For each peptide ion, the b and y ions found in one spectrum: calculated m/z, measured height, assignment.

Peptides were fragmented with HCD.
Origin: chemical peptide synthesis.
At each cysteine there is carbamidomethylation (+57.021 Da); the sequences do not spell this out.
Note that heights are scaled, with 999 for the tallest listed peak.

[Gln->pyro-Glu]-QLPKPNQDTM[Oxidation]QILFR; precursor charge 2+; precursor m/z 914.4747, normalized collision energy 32
#1 175.119 559 y1
#2 225.123 60 b2
#3 322.187 559 y2
#4 435.271 549 y3
#5 450.271 120 b4
#6 547.324 130 b5
#7 548.355 200 y4
#8 641.316 50 y10^2
#9 661.367 90 b6
#10 676.414 180 y5
#11 689.843 500 y11^2
#12 753.885 90 b13^2
#13 789.425 40 b7
#14 802.417 290 y13^2
#15 823.449 60 y6
#16 904.452 170 b8
#17 924.497 280 y7
#18 1039.524 190 y8
#19 1167.583 120 y9
#20 1280.594 40 b11
#21 1281.626 140 y10
#22 1378.678 999 y11
#23 1506.773 60 y12

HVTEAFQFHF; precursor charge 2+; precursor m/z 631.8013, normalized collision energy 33
#1 237.135 999 b2
#2 303.145 769 y2
#3 338.182 70 b3
#4 343.169 20 b6^2
#5 407.198 10 b7^2
#6 450.214 230 y3
#7 467.225 60 b4
#8 538.262 140 b5
#9 549.262 60 b9^2
#10 578.272 80 y4
#11 685.330 100 b6
#12 725.341 70 y5
#13 796.378 80 y6
#14 813.389 160 b7
#15 925.420 40 y7
#16 960.457 140 b8
#17 1026.468 330 y8
#18 1125.536 80 y9

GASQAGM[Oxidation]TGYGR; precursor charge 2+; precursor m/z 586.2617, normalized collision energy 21
#1 175.119 60 y1
#2 216.098 180 b3
#3 232.140 190 y2
#4 344.156 80 b4
#5 395.204 60 y3
#6 415.194 330 b5
#7 452.225 170 y4
#8 478.716 330 y9^2
#9 522.232 809 y10^2
#10 553.273 190 y5
#11 619.250 60 b7
#12 700.308 80 y6
#13 720.298 50 b8
#14 757.330 999 y7
#15 828.367 819 y8
#16 940.383 80 b10